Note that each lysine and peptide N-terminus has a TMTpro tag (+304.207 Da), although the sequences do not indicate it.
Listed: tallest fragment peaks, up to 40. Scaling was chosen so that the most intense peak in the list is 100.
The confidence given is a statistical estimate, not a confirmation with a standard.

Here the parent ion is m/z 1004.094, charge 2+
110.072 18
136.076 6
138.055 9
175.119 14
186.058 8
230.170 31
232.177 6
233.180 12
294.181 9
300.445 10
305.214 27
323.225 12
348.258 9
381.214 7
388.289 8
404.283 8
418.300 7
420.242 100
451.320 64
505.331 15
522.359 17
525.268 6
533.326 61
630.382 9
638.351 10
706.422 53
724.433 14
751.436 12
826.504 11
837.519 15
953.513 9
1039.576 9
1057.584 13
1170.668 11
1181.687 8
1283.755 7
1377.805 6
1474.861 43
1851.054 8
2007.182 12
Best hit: DLPPVSGSIIW[Oxidation]AK
Assignment confidence: 90%
Modified residues: oxidation on W11 | Cleavages seen: 9 of 12 | Source protein: Cytoplasmic dynein 1 heavy chain 1 (DYNC1H1, Q14204) | Position in protein: 640-652 | Taxon: Homo sapiens | Precursor neutral mass: 2006.173 Da
Peak annotations:
  451.320 y1
  522.359 y2
  724.433 y3
  837.519 y4
  1181.687 y8
  1377.805 y10
  1474.861 y11
  420.242 b1
  533.326 b2
  630.382 b3
  826.504 b5
  1057.584 b8
  1170.668 b9
  1283.755 b10
  706.422 y3-H2O
  1039.576 b8-H2O
  505.331 a2
  2007.182 prec
  294.181 int PPV
  381.214 int PPVS
  525.268 int PPVSGS
  305.214 tag ion

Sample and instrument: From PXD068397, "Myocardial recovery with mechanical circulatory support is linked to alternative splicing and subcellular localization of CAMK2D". The material is from Homo sapiens. The study seeks molecular signatures of myocardial recovery (reverse remodeling) after left ventricular assist device support in heart failure. Paired pre- and post-LVAD myocardial samples from responders and non-responders, plus non-failing control hearts, were profiled by RNA-seq and TMT proteomics and phosphoproteomics, with follow-up in rodent cardiomyocytes and engineered heart tissues. Enzyme used for proteolysis: trypsin. Spectra from Q Exactive HF-X. The software merged each recognised isotope cluster into one peak at charge 1.